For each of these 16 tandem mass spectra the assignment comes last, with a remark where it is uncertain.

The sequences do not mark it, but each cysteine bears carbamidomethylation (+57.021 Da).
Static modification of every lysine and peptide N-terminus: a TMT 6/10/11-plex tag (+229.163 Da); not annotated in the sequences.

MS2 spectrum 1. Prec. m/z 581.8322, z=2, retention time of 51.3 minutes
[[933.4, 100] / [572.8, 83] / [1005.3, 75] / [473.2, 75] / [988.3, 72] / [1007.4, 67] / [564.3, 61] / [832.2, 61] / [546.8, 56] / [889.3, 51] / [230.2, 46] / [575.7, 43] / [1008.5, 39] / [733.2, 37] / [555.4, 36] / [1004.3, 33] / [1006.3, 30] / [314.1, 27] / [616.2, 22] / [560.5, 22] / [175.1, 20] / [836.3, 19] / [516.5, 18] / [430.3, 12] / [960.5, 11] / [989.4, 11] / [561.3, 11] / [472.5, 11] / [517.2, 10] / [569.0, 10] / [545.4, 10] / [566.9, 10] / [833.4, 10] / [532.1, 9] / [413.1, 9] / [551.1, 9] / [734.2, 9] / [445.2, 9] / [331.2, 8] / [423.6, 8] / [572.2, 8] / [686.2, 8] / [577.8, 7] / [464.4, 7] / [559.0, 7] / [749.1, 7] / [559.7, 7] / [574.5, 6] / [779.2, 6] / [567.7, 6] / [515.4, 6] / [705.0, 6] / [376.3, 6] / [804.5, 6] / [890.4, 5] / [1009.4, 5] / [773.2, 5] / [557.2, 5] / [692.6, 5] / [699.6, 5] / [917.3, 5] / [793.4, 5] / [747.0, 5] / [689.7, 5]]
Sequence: no reliable match

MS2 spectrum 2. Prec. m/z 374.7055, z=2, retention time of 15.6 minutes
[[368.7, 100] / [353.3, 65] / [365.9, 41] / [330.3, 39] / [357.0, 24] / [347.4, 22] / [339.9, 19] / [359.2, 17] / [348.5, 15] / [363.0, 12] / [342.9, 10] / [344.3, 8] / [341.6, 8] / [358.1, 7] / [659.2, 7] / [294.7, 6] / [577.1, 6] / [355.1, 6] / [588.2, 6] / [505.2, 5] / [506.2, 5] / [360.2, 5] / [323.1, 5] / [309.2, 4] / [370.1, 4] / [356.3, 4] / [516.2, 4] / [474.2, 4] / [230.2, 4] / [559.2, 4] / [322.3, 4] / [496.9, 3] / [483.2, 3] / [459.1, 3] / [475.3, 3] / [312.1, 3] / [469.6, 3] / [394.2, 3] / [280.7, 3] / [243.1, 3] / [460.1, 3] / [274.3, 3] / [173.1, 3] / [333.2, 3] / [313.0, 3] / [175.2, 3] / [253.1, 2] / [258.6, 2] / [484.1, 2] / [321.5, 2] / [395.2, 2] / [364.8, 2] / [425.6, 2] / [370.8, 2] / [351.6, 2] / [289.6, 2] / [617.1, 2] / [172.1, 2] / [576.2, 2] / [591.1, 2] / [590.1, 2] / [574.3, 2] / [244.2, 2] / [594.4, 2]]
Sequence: no confident match

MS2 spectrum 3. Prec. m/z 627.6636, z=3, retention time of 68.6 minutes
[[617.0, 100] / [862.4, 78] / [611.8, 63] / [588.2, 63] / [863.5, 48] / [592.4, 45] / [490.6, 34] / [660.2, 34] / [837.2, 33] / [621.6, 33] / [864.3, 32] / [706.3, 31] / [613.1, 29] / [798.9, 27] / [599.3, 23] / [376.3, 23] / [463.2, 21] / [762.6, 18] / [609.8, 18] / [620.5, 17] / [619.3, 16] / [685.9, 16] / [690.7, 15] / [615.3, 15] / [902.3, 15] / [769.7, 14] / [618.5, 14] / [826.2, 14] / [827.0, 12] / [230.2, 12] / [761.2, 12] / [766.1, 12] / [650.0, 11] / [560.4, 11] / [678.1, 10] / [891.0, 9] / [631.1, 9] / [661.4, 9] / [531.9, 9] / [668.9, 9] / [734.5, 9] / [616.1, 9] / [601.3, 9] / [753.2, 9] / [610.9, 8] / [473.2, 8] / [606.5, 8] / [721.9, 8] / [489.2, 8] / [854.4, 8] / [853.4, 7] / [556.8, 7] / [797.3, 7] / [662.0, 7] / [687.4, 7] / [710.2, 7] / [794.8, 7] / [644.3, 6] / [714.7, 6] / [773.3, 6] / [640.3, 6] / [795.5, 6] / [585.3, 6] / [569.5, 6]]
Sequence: unassigned

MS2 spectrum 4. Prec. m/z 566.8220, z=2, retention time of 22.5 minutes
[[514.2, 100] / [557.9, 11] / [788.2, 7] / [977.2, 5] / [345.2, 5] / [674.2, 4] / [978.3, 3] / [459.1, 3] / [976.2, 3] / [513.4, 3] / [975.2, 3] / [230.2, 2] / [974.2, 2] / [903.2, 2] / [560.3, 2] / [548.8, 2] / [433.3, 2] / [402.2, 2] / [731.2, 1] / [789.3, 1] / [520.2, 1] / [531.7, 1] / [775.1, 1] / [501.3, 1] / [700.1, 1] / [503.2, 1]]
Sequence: DGGPGSGK [probable]
Modified residues: only the fixed ones | Elemental formula: C42[13C]8H83N11[15N]2O16 | Matched intensity: 21% | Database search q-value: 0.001
Marked peaks: 557.9 = prec-18^2+, 788.2 = y7, 345.2 = b1, 674.2 = y5, 459.1 = b3, 560.3 = y4-17, 789.3 = y7 M+1, 520.2 = y3

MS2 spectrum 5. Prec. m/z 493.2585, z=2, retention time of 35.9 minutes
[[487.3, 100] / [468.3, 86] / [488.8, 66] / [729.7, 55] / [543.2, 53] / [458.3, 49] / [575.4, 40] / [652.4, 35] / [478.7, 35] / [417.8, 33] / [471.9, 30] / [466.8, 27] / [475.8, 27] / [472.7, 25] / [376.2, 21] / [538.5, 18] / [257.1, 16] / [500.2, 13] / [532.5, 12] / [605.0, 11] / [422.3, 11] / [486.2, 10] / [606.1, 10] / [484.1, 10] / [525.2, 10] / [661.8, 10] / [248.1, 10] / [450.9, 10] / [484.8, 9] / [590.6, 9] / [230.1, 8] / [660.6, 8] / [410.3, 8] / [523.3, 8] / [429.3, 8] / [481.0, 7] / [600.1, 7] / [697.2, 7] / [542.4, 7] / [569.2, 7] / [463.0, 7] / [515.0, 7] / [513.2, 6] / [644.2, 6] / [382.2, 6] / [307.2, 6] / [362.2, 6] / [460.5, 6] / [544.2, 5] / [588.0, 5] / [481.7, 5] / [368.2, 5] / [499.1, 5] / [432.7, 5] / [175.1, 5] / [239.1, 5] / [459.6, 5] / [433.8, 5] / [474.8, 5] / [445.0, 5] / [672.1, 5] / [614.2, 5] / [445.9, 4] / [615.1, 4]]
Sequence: no peptide assigned

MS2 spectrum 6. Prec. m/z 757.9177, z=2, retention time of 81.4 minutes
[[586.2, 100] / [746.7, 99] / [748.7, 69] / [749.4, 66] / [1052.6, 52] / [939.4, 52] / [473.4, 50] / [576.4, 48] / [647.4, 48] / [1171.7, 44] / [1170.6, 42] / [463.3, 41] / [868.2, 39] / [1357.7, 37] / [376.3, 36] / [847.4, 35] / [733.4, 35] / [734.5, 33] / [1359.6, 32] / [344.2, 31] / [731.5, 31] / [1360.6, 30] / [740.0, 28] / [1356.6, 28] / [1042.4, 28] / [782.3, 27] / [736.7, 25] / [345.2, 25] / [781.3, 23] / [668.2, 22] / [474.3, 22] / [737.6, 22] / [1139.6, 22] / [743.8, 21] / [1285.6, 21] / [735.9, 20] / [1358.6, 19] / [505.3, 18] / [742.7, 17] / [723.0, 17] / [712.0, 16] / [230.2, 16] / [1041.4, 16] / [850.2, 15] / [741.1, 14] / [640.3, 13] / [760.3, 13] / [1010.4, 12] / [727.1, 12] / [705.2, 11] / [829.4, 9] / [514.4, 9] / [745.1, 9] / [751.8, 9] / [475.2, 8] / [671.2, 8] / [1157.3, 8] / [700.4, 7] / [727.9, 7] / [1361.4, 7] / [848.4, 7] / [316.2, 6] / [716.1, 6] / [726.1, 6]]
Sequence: DCYSLALSK [confident]
Modified residues: only the fixed ones | Elemental formula: C61[13C]8H113N13[15N]2O20S | Matched intensity: 36% | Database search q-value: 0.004
Marked peaks: 586.2 = y8^2+, 748.7 = prec-18^2+, 1052.6 = b7, 939.4 = b6, 576.4 = y3, 647.4 = y4, 1170.6 = y8, 463.3 = y2, 376.3 = y1, 847.4 = y6, 668.2 = b3, 1139.6 = b8, 505.3 = b2, 640.3 = a3, 829.4 = y6-18, 848.4 = y6 M+1

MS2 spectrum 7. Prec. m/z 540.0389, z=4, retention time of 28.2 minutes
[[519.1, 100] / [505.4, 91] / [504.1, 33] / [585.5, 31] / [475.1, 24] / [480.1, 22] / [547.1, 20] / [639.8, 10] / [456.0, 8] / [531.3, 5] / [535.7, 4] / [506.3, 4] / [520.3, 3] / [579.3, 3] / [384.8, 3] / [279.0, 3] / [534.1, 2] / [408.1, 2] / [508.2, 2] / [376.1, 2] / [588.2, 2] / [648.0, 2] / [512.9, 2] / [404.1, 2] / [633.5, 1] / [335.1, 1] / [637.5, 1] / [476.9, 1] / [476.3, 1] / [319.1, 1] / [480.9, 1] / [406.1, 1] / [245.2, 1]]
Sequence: not identified

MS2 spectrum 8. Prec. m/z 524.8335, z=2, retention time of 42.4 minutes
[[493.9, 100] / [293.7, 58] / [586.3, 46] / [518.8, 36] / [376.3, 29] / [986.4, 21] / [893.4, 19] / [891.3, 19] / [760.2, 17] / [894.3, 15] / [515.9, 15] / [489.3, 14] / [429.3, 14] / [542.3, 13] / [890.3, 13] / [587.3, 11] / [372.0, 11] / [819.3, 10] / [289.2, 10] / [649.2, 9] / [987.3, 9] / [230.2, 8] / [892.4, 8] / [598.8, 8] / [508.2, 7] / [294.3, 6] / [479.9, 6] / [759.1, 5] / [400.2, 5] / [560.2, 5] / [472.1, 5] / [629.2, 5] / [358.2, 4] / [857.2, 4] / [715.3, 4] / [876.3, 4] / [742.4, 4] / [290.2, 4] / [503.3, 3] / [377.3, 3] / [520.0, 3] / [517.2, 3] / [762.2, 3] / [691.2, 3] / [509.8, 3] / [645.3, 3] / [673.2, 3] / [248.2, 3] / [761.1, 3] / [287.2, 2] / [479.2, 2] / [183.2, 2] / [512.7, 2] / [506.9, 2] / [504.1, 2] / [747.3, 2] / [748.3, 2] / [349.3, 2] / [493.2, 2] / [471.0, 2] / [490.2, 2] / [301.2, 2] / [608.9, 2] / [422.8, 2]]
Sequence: no reliable match

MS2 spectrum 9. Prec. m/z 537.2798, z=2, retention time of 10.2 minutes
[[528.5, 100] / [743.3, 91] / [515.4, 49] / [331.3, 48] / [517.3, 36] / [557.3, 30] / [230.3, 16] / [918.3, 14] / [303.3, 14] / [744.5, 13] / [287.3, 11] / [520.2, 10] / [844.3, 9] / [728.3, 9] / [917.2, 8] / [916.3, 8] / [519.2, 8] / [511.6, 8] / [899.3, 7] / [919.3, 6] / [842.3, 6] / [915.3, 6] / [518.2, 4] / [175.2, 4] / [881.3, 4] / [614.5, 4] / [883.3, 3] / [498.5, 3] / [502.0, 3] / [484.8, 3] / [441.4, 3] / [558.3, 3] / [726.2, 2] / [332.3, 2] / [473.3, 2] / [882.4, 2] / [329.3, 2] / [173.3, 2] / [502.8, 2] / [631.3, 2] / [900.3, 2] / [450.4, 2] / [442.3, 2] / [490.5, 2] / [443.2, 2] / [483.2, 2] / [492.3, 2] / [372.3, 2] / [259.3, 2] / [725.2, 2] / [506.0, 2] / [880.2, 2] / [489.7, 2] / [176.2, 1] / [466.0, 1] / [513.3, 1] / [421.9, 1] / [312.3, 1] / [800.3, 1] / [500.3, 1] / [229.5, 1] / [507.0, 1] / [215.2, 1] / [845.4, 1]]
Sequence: TPEGNNGR [probable]
Modified residues: only the fixed ones | Elemental formula: C40[13C]4H73N14[15N]O16 | Matched intensity: 60% | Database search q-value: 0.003
Marked peaks: 528.5 = prec-18^2+, 743.3 = y7, 331.3 = b1, 517.3 = y5, 557.3 = b3, 303.3 = a1, 728.3 = b5, 899.3 = b7, 842.3 = b6, 518.2 = y5 M+1, 881.3 = b7-18, 558.3 = b3 M+1, 726.2 = y7-17, 900.3 = b7 M+1

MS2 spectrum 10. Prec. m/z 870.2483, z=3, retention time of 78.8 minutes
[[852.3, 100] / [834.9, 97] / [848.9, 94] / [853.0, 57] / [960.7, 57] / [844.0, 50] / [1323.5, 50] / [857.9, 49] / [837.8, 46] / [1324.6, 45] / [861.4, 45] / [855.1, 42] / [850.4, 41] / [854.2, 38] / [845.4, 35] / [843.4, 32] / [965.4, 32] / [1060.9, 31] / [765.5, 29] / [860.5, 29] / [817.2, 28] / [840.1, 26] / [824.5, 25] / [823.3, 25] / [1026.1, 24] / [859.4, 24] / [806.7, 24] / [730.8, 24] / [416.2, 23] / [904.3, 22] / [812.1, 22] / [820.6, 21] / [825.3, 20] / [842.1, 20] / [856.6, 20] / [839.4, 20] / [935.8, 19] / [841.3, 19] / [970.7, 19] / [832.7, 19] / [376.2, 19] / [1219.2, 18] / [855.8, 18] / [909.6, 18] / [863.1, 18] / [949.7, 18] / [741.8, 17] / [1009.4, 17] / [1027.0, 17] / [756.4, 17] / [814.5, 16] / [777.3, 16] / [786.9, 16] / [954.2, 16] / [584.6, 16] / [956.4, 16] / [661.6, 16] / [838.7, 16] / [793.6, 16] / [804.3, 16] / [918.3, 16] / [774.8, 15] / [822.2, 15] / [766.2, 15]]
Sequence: none found

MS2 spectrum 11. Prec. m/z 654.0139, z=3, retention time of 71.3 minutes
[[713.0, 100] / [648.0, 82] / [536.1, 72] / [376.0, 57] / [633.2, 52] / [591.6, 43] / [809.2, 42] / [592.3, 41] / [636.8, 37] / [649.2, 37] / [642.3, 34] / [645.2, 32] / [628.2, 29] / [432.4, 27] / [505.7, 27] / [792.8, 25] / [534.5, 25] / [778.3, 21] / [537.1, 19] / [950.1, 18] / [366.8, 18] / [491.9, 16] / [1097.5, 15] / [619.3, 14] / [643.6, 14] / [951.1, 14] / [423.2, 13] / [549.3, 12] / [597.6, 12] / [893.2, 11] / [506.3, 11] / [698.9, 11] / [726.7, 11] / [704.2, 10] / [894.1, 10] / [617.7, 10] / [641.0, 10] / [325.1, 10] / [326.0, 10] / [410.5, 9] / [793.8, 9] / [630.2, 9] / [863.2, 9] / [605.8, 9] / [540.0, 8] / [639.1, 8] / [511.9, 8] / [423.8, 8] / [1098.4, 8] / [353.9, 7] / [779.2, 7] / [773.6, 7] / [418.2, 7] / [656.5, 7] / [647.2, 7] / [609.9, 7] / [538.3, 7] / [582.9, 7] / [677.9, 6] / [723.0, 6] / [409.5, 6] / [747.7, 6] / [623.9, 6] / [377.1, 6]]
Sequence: ITEIPFS(+79.97)MENLK [unlikely]; alternatively IT(+79.97)EIPFSMENLK [unlikely]
Marked peaks under the best match: 648.0 = prec-18^3+, 376.0 = y1, 809.2 = y11^2+, 432.4 = y5^2+, 792.8 = b11^2+, 366.8 = y4^2+, 1097.5 = b7, 549.3 = b7^2+, 605.8 = b8-18^2+, 1098.4 = b7 M+1, 377.1 = y1 M+1

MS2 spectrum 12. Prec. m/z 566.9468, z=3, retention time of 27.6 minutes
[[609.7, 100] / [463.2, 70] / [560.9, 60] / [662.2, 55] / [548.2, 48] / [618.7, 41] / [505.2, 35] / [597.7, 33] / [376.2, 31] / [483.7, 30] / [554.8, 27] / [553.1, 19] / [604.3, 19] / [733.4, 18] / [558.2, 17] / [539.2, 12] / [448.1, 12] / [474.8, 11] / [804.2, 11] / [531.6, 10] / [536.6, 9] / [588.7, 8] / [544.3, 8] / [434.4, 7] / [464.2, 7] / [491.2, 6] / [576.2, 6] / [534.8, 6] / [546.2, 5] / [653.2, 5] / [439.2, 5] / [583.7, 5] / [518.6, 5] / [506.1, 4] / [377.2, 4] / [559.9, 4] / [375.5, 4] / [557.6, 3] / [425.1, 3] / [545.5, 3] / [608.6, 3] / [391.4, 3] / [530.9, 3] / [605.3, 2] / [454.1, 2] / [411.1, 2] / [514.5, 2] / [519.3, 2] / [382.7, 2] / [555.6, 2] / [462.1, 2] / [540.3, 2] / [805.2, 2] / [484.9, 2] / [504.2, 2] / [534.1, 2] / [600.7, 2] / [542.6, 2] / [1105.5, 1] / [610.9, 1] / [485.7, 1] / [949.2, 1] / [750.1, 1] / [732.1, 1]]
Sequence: no confident match

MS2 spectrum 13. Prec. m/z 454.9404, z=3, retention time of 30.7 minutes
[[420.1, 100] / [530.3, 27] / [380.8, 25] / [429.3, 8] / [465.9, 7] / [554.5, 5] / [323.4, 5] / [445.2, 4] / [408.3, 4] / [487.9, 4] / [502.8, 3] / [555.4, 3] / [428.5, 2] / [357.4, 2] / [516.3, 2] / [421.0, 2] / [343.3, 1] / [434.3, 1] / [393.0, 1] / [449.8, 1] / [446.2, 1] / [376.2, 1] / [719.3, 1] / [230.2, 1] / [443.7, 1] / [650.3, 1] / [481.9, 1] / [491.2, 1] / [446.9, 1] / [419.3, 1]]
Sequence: unassigned

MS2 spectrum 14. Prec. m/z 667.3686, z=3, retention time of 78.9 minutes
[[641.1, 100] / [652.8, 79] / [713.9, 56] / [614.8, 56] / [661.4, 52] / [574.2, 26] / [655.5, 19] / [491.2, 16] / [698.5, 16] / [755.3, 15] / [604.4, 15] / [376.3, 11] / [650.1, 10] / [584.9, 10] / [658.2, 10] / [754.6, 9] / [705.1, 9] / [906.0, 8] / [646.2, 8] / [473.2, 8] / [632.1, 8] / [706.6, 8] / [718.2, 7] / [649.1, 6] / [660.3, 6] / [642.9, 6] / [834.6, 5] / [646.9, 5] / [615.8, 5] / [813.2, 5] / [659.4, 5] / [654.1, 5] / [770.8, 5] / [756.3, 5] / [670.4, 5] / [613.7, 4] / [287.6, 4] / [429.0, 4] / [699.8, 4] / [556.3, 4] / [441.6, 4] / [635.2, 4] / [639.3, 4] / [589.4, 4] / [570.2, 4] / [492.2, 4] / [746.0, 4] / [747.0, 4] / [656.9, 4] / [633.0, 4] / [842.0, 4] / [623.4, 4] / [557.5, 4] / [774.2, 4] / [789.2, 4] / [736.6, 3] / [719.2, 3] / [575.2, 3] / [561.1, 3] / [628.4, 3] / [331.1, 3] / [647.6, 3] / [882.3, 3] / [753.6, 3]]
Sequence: VFLAECYNLSPTK [possible]
Marked peaks: 713.9 = b10^2+, 661.4 = y4, 574.2 = y3, 376.3 = y1, 705.1 = b10-18^2+, 660.3 = b4, 589.4 = b3, 575.2 = y3 M+1

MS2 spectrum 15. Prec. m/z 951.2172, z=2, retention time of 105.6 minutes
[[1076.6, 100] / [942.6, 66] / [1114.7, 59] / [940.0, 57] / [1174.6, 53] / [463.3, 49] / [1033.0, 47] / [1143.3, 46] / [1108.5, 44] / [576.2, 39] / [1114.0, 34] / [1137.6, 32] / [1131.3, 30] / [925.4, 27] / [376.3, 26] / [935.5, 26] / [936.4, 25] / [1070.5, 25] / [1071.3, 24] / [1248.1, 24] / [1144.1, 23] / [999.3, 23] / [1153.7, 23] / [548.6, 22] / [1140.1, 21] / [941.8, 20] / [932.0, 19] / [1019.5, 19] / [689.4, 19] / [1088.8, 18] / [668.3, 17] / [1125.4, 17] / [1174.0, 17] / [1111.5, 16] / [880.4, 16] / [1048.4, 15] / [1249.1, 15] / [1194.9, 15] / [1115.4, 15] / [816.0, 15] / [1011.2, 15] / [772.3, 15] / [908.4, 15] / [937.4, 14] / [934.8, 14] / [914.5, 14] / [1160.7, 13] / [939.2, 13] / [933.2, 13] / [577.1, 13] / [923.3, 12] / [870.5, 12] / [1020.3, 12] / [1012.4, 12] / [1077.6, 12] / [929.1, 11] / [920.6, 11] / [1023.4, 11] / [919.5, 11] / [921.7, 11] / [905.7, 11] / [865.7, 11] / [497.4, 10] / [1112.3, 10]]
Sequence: no confident match

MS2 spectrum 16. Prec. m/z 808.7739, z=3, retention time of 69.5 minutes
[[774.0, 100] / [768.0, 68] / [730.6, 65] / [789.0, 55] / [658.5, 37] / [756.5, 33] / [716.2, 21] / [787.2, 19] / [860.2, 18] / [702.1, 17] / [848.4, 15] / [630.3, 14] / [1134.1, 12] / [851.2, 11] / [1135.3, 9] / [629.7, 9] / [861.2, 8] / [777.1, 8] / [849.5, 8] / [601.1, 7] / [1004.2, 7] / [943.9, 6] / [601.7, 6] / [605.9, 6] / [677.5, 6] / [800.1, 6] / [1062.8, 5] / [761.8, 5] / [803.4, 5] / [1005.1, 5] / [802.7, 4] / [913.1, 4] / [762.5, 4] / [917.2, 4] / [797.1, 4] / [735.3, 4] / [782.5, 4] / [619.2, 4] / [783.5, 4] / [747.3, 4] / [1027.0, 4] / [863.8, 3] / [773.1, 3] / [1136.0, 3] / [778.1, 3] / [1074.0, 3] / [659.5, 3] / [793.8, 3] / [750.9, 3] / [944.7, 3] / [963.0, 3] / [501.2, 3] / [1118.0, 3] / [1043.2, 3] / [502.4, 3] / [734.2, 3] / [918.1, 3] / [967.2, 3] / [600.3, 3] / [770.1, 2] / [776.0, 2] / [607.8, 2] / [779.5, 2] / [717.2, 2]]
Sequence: AAEVVANAVRPGPDNPCTK [probable]
Modified residues: only the fixed ones | Elemental formula: C98[13C]8H176N28[15N]2O32S | Matched intensity: 12% | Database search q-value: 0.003
Marked peaks: 789.0 = b14^2+, 848.4 = y5, 849.5 = y5 M+1, 501.2 = b3, 600.3 = b4, 607.8 = y9^2+

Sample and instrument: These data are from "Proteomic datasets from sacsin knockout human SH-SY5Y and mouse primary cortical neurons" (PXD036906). The biological source of the sample is Mus musculus. Proteolytic enzyme: trypsin. MS2 fragmentation method: CID. Low-resolution MS/MS; allow 0.5 m/z on fragment masses.